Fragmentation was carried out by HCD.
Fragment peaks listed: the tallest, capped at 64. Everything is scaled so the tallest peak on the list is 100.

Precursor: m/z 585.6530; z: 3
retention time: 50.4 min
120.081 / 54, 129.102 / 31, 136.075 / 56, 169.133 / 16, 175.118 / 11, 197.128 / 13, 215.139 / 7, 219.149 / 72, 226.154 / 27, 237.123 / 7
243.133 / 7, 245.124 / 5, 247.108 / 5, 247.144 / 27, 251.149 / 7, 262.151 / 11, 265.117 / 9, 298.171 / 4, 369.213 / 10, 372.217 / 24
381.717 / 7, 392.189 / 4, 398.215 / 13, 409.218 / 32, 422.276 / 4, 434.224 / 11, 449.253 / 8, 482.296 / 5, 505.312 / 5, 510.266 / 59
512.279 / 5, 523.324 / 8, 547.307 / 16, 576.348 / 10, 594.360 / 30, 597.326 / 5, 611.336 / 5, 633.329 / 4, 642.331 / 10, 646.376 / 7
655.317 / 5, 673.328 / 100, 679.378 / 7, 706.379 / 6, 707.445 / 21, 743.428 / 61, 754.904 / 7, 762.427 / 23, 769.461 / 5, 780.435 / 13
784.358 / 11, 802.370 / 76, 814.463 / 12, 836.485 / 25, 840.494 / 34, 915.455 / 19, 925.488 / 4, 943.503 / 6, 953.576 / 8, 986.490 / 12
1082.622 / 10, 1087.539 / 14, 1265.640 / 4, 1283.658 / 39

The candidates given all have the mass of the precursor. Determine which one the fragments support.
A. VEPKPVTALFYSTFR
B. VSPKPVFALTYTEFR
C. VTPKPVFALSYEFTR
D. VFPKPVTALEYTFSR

Pick D, VFPKPVTALEYTFSR. Matches (b and y ions) = 4 for A, 1 for B, 9 for C and 18 for D.

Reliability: 99%
Peak assignments: 175.12 y1, 262.15 y2, 409.22 y3, 510.27 y4, 673.33 y5, 802.37 y6, 915.46 y7, 986.49 y8, 1087.54 y9, 1283.66 y11, 642.33 y11^2, 706.38 y12^2, 754.90 y13^2, 247.14 b2, 769.46 b7, 840.49 b8, 953.58 b9, 1082.62 b10, 245.12 y2-NH3, 392.19 y3-NH3, 655.32 y5-H2O, 784.36 y6-H2O, 1265.64 y11-H2O, 633.33 y11-H2O^2, 219.15 a2, 169.13 int(PV-CO), 197.13 int(PV), 215.14 int(LE-CO), 226.15 int(PK), 237.12 int(YT-CO), 243.13 int(LE), 247.11 int(YT-H2O), 265.12 int(YT), 369.21 int(PVTA), 422.28 int(PKPV), 482.30 int(PVTAL), 523.32 int(PKPVT), 594.36 int(PKPVTA), 611.34 int(PVTALE), 120.08 F immonium, 136.08 Y immonium